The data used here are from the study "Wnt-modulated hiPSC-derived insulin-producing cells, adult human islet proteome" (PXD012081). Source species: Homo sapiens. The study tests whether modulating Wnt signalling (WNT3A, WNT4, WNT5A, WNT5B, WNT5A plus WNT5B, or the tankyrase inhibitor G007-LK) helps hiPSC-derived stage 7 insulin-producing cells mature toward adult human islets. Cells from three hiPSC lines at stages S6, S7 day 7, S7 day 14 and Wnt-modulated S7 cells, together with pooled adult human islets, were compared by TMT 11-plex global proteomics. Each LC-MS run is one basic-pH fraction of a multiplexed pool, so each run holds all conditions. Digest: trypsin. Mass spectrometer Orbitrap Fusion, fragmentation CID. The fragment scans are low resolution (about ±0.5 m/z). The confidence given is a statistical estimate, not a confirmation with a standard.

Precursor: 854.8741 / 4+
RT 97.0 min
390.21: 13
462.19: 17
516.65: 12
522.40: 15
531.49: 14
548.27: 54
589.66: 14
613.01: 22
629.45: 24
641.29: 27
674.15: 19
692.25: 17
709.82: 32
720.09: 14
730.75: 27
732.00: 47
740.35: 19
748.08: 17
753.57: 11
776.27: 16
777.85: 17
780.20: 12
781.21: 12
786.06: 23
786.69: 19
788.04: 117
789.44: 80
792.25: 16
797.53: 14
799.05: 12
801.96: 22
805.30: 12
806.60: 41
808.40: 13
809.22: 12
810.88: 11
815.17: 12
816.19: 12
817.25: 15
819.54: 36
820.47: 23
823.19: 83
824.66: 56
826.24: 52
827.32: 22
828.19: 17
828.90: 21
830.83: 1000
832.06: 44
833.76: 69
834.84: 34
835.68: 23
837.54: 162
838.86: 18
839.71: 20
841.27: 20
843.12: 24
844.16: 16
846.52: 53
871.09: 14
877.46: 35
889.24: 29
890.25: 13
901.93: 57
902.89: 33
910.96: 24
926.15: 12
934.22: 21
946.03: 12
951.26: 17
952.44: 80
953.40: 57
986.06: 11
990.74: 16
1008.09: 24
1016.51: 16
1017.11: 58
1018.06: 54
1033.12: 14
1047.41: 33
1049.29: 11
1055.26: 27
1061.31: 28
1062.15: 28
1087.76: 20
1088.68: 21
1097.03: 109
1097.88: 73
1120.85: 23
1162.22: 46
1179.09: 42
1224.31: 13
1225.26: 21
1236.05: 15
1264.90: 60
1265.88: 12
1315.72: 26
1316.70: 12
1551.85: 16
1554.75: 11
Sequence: [+229.1629]-C[+57.0215]PPGFTGDYC[+57.0215]ETEVDLC[+57.0215]YSRPC[+57.0215]GPHGR
P(correct): 0.99
Elemental formula: C141[13C]4H215N40[15N]O47S4
Calculated monoisotopic mass: 3415.4681 Da
Mass error: -0.2 ppm
Explained intensity: 15%
Bonds covered: 7 of 26
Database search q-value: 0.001
Protein: Cadherin EGF LAG seven-pass G-type receptor 2 (CELSR2, Q9HCU4)
Protein positions: 1276-1302
Order taken from the database: C1-G4, F5-Y9, D15-R27
Matched peaks: b4 = 641.29, y13^2 = 788.04, y14^2 = 837.54, y15^2 = 901.93, y16^2 = 952.44, y17^2 = 1017.11, y18^2 = 1097.03